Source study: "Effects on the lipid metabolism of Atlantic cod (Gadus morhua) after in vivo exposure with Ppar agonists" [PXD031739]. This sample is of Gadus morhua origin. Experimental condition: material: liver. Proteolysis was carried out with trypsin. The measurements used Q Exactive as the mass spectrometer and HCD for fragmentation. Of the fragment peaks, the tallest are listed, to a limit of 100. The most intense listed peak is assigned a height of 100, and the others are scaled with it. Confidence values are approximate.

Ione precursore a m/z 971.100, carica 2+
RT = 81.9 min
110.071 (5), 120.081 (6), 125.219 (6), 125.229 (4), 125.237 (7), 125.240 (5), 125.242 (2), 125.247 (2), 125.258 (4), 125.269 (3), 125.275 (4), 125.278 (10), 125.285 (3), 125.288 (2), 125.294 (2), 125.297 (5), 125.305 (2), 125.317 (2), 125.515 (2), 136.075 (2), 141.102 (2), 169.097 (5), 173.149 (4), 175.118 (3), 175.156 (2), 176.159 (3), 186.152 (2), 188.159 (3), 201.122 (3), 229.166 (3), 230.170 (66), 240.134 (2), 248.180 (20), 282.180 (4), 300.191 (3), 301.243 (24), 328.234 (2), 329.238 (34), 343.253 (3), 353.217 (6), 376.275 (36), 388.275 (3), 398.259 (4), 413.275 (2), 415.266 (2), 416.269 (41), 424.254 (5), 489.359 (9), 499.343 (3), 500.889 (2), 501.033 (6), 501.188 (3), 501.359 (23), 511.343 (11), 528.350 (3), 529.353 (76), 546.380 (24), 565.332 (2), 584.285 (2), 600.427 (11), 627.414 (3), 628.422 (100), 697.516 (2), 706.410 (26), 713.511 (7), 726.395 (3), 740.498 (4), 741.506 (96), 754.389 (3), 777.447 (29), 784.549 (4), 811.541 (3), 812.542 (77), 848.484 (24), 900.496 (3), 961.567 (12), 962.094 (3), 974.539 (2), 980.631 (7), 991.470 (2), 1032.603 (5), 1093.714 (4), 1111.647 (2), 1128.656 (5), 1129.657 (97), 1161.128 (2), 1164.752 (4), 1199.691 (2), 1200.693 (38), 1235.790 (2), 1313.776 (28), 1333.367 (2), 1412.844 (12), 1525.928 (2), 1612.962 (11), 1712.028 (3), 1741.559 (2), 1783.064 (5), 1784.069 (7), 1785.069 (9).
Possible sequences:
- [TMT6plex]-VSLVLAPALAAC[Carbamidomethyl]GLK[TMT6plex], very strong
Chemical formula: C83[13C]8H159N19[15N]2O22S | Matched intensity: 83% | Backbone bonds with an ion: 14 of 14 | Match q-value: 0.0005 | Stretches of unproven order: none
Fragment assignments: {"141.102": "int(AP-28)", "169.097": "int(AP)", "201.122": "int(SL)", "230.170": "cleaved tag", "240.134": "int(APA)", "282.180": "int(LAP)", "300.191": "int(SLV)", "301.243": "a1", "329.238": "b1", "353.217": "int(LAPA)", "376.275": "y1", "388.275": "a2", "398.259": "b2-18", "413.275": "int(SLVL)", "416.269": "b2", "424.254": "int(PALAA)", "489.359": "y2", "501.359": "a3", "511.343": "b3-18", "529.353": "b3", "546.380": "y3", "565.332": "y9^2+", "584.285": "int(PALAAC[Carbamidomethyl])", "600.427": "a4", "628.422": "b4", "706.410": "y4", "713.511": "a5", "741.506": "b5", "777.447": "y5", "784.549": "a6", "812.542": "b6", "848.484": "y6", "961.567": "y7", "962.094": "parent-18^2+", "980.631": "b8", "1032.603": "y8", "1093.714": "b9", "1129.657": "y9", "1164.752": "b10", "1200.693": "y10", "1235.790": "b11", "1313.776": "y11", "1412.844": "y12", "1525.928": "y13", "1612.962": "y14"}